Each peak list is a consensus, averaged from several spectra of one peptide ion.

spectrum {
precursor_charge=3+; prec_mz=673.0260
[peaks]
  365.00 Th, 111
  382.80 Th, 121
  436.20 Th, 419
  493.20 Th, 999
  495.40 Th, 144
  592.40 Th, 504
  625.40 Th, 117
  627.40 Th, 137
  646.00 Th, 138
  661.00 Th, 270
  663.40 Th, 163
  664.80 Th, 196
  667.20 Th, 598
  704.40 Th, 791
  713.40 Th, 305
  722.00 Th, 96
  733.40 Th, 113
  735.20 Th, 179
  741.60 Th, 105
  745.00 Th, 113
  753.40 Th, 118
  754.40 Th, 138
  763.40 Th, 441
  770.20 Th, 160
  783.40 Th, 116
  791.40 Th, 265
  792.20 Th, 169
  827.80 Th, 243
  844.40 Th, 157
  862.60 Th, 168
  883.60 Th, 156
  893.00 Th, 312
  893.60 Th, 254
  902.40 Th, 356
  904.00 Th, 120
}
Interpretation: TLDGGLNVIQLETAVGAAM(ox)K
Reliability: high
Chemical formula: C86H149N23O30S
Bond coverage: 11 of 19
Peaks accounted for: y3 at 365.00 | y4 at 436.20 | y5 at 493.20 | y6 at 592.40 | y7 at 663.40 | y8^2 at 382.80 | y9 at 893.60 | y17^2 at 844.40 | y18^2 at 902.40 | b9 at 883.60 | b12^2 at 627.40 | b14^2 at 713.40 | b15^2 at 763.40 | b16^2 at 791.40 | b18^2 at 862.60 | b8-NH3 at 753.40 | b14-H2O^2 at 704.40 | precursor-H2O^3 at 667.20

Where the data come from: Species: Danio rerio. Fragmentation type: CID. The fragment scans are low resolution (about ±0.5 m/z).